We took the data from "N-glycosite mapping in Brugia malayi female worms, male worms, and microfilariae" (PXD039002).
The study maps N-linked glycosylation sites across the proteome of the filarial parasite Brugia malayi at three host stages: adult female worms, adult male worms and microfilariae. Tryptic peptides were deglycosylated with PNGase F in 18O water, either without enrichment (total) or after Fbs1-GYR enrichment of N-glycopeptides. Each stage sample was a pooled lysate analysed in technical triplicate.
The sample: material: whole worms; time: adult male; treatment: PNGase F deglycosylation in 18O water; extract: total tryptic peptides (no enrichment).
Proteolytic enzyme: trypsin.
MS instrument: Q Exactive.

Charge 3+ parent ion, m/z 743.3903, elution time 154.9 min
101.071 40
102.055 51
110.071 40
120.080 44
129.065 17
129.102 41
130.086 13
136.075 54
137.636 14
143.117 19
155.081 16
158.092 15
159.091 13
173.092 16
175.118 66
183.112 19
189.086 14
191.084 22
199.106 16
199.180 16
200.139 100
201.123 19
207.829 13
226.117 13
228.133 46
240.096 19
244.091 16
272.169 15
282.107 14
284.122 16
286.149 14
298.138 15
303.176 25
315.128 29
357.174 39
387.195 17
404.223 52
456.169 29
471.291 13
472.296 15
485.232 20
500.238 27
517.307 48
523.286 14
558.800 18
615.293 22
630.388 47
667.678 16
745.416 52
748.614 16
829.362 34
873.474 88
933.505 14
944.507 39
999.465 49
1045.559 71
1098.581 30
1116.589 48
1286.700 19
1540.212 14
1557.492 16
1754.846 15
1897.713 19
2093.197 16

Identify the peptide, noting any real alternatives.
NLEQSEQIGIATAQDLLTQR
Match confidence: firm
Not ruled out: none

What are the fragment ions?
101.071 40 imm(Q)
102.055 51 imm(E)
110.071 40 ?
120.080 44 ?
129.065 17 ?
129.102 41 ?
130.086 13 ?
136.075 54 ?
137.636 14 ?
143.117 19 ?
155.081 16 int AT-H2O
158.092 15 y1-NH3
159.091 13 ?
173.092 16 int AT
175.118 66 y1
183.112 19 ?
189.086 14 ?
191.084 22 ?
199.106 16 ?
199.180 16 ?
200.139 100 a2
201.123 19 ?
207.829 13 ?
226.117 13 ?
228.133 46 b2
240.096 19 ?
244.091 16 int QD
272.169 15 ?
282.107 14 ?
284.122 16 ?
286.149 14 y2-NH3
298.138 15 ?
303.176 25 y2
315.128 29 int AQD
357.174 39 b3
387.195 17 y3-NH3
404.223 52 y3
456.169 29 ?
471.291 13 ?
472.296 15 ?
485.232 20 b4
500.238 27 ?
517.307 48 y4
523.286 14 y9++
558.800 18 y10++
615.293 22 ?
630.388 47 y5
667.678 16 y18+++
745.416 52 y6
748.614 16 ?
829.362 34 b7
873.474 88 y7
933.505 14 ?
944.507 39 y8
999.465 49 b9
1045.559 71 y9
1098.581 30 y10-H2O
1116.589 48 y10
1286.700 19 y12
1540.212 14 ?
1557.492 16 ?
1754.846 15 ?
1897.713 19 ?
2093.197 16 ?